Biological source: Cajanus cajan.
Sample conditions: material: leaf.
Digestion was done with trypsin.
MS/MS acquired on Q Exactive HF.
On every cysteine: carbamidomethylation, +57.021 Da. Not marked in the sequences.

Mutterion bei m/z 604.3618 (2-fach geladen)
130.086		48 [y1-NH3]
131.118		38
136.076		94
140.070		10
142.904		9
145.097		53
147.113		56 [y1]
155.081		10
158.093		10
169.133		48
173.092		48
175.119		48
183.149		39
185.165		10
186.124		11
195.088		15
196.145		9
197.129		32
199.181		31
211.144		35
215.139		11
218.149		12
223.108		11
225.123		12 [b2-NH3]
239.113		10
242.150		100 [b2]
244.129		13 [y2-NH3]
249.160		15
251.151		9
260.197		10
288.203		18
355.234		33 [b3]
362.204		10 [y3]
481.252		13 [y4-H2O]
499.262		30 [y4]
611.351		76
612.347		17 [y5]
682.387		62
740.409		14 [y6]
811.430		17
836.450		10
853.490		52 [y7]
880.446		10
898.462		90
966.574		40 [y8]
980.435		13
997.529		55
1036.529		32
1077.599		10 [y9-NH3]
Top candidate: LQILQIHTNK (0.99)
Modifications: none | Elemental formula: C54H94N16O15 | Calculated monoisotopic mass: 1206.7085 Da | Explained intensity: 31% | Neutral mass: 1206.709 Da